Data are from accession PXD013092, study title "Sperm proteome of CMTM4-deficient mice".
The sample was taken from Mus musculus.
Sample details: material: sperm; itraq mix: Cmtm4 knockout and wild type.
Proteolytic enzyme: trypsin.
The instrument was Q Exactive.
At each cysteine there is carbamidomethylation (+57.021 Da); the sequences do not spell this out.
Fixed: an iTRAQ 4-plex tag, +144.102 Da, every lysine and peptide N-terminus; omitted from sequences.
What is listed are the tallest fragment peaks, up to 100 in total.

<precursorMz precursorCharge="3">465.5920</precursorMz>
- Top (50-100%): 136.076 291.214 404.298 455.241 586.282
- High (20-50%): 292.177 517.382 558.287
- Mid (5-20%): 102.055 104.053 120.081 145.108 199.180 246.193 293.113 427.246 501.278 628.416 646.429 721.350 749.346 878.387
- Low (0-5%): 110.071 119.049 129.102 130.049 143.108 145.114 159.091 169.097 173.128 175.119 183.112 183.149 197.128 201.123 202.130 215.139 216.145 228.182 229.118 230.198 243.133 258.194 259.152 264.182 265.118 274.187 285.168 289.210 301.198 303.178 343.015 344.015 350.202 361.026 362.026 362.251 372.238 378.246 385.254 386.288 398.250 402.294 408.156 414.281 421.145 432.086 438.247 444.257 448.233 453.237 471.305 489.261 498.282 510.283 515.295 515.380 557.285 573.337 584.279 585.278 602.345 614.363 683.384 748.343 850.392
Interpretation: FYMYEILK
Certainty: 50%
Lower-ranked matches: FYMYELLK [50%]
I/L variants: identical fragment masses.
Observed mass: 1393.754 Da
Assignments for the first candidate: 102.055: immonium E | 104.053: immonium M | 120.081: immonium F | 136.076: immonium Y | 145.108: intact tag | 215.139: int EI-CO | 243.133: int EI | 264.182: a1 | 265.118: int YE-CO | 274.187: y1-NH3 | 291.214: y1 | 292.177: b1 | 293.113: int YE | 386.288: y2-H2O | 404.298: y2 | 427.246: a2 | 455.241: b2 | 517.382: y3 | 558.287: a3 | 586.282: b3 | 628.416: y4-H2O | 646.429: y4 | 721.350: a4 | 749.346: b4 | 850.392: a5 | 878.387: b5